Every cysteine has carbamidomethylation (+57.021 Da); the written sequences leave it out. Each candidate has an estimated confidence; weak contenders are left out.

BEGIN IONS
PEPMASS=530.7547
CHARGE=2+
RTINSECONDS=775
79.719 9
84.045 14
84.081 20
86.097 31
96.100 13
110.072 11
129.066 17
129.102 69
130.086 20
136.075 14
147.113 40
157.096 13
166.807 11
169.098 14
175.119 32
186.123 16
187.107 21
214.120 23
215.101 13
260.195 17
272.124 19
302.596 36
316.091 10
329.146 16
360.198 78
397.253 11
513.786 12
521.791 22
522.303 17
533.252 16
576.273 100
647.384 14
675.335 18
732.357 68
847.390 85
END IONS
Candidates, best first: {"GGVDGVTN[+0.9840]GGAR": 0.98}
Mods: deamidation on N8 | Calculated monoisotopic mass: 1059.4945 Da | Precursor error: +0.3 ppm | Intensity explained: 63% | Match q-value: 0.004 | Species: Aspergillus brasiliensis | Precursor neutral mass: 1059.495 Da
Fragment assignments:
- internal GA, 129.066
- internal GV-CO, 129.102
- internal GV, 157.096
- y1, 175.119
- a3, 186.123
- internal VD-CO, 187.107
- b3, 214.120
- internal VD, 215.101
- internal GVD, 272.124
- b4, 329.146
- y4, 360.198
- y6, 576.273
- y7, 675.335
- y8, 732.357
- y9, 847.390

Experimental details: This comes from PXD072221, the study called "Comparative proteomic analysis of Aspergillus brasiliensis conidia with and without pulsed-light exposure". The sample originates from Aspergillus brasiliensis CBS 101740. Proteins were subjected to digestion with trypsin. Note that the instrument was Q Exactive HF.